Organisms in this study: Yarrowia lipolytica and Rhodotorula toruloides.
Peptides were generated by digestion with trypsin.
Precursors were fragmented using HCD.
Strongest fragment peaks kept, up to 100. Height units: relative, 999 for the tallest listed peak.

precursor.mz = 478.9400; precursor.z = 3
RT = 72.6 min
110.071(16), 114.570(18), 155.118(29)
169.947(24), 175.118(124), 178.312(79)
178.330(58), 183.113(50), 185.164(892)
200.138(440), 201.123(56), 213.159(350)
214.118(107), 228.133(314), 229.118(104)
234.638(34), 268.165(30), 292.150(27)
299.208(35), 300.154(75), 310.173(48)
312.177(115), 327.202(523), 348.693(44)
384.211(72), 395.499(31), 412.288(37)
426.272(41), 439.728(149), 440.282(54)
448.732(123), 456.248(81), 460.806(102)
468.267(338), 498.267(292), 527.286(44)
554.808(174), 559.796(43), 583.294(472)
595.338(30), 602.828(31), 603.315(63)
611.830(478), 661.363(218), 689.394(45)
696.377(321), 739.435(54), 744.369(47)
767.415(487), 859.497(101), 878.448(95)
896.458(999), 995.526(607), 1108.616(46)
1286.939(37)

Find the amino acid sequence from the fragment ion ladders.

The precursor has m/z 478.9400 and charge 3+, which gives a neutral mass of 1433.798 Da.

y ladder, starting at 19.018 for water plus a proton, read from the C-terminus:
y1 175.118: +156.100 = R
y2 312.177: +137.059 = H
y(n) 468.267: +156.090 = a gap that could be R, or G + V
y(n) 583.294: +115.027 = D
y(n) 696.377: +113.083 = L/I
y(n) 767.415: +71.038 = A
y(n) 896.458: +129.043 = E
y(n) 995.526: +99.068 = V
y(n) 1108.616: +113.090 = L/I
Intact peptide (MH+) less the final y ion: 326.19 = an unread stretch

b series, read from the N-terminus, starting from a proton (1.007):
b2 213.159: +212.152 = a gap that could be L/I + V
b3 327.202: +114.043 = N
b4 440.282: +113.080 = L/I
b(n) 739.435: +299.153 = a gap that could be L/I + W

Together the steps give (212.152 Da)NLVEALD(156.090 Da)HR, with each open stretch written as its mass. Any L could be I.

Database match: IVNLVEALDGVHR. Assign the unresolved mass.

212.152 = IV (calculated 212.152)
156.090 = GV (calculated 156.090)
Its calculated mass is 1433.799 Da, and the precursor gives 1433.798.

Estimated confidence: very high
Ions assigned:
m/z 175.118: y1+
m/z 312.177: y2+
m/z 468.267: y4+
m/z 234.638: y4++
m/z 583.294: y5+
m/z 292.150: y5++
m/z 696.377: y6+
m/z 348.693: y6++
m/z 767.415: y7+
m/z 384.211: y7++
m/z 896.458: y8+
m/z 448.732: y8++
m/z 995.526: y9+
m/z 498.267: y9++
m/z 1108.616: y10+
m/z 554.808: y10++
m/z 611.830: y11++
m/z 661.363: y12++
m/z 213.159: b2+
m/z 327.202: b3+
m/z 440.282: b4+
m/z 739.435: b7+
m/z 878.448: y8-H2O+
m/z 439.728: y8-H2O++
m/z 602.828: y11-H2O++
m/z 603.315: y11-NH3++
m/z 310.173: b3-NH3+
m/z 185.164: a2+
m/z 299.208: a3+
m/z 412.288: a4+
m/z 200.138: internal NL-CO
m/z 201.123: internal VE-CO
m/z 214.118: internal VN
m/z 228.133: internal NL
m/z 229.118: internal VE
m/z 300.154: internal VEA
m/z 426.272: internal VNLV
m/z 456.248: internal NLVE
m/z 110.071: Imm-H